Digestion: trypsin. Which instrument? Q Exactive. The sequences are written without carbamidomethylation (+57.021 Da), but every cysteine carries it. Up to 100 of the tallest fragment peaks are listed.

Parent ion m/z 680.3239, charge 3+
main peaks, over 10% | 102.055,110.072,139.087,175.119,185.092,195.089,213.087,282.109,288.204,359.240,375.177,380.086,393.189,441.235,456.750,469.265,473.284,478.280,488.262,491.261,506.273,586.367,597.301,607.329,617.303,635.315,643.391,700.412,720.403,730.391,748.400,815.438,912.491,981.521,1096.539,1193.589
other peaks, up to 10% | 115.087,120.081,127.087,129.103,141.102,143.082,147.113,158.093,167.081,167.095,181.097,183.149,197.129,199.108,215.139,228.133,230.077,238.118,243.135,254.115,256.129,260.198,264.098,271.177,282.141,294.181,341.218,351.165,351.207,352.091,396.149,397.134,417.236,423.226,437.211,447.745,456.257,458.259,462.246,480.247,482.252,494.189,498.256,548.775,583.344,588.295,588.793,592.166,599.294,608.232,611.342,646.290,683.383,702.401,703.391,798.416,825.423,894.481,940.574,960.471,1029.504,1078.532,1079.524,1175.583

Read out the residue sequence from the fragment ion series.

The precursor at m/z 680.3239, charge 3+, has a neutral mass of 2037.950 Da.

The y series is read from the C-terminus and starts from water plus a proton (19.018):
y1 175.119: +156.101 = R
y2 288.204: +113.085 = L/I
y3 359.240: +71.036 = A
y4 473.284: +114.044 = N
y5 586.367: +113.083 = L/I
y6 643.391: +57.024 = G
y7 700.412: +57.021 = G
y8 815.438: +115.026 = D
y9 912.491: +97.053 = P
How far from the last y ion to MH+? 1126.47 = residues left unassigned

Reading the b ions from the N-terminus, with a proton (1.007) as the start:
b2 195.089: +194.082 = a gap consistent with G + H
b4 393.189: +198.100 = a gap consistent with P + T
b5 506.273: +113.084 = L/I
b6 635.315: +129.042 = E
b7 748.400: +113.085 = L/I
b9 960.471: +212.071 = a gap consistent with D + P

Across the two ladders, b 960.471 to the complement of y 912.491: 167.00 = S(+79.97)

What the steps support is [194.082 Da][198.100 Da]LEL[212.071 Da]S(ph)PDGGLNALR; they leave the rest open. L is written for L/I.

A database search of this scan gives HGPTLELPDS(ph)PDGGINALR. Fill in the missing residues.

194.082 Da is HG, whose residues add up to 194.080.
198.100 Da is PT, whose residues add up to 198.100.
212.071 Da is PD, whose residues add up to 212.080.
Its calculated mass is 2037.952 Da, and the precursor gives 2037.950.

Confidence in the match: almost certain
Marked peaks:
102.055: E immonium
110.072: H immonium
158.093: y1-NH3
167.095: a2
175.119: y1
181.097: int(PT-H2O)
185.092: int(PD-CO)
195.089: b2
197.129: int(TL-H2O)
199.108: int(PT)
213.087: int(PD)
215.139: int(TL)
228.133: int(IN)
230.077: int(DGG)
238.118: int(GPT-H2O)
243.135: int(LE)
256.129: int(GPT)
271.177: y2-NH3
288.204: y2
359.240: y3
375.177: b4-H2O
380.086: int(PDS(ph))
393.189: b4
423.226: b8++
441.235: int(PTLE)
447.745: y9-H2O++
456.257: y4-NH3
456.750: y9++
473.284: y4
478.280: a5
488.262: b5-H2O
491.261: y10-H3PO4++
506.273: b5
548.775: y11-H3PO4++
586.367: y5
592.166: int(PDS(ph)PD)
597.301: y12-H3PO4++
617.303: b6-H2O
635.315: b6
643.391: y6
646.290: y12++
683.383: y7-NH3
700.412: y7
720.403: a7
730.391: b7-H2O
748.400: b7
798.416: y8-NH3
815.438: y8
825.423: y16-H3PO4++
894.481: y9-H2O
912.491: y9
960.471: b9
981.521: y10-H3PO4
1029.504: b10-H3PO4
1096.539: y11-H3PO4
1193.589: y12-H3PO4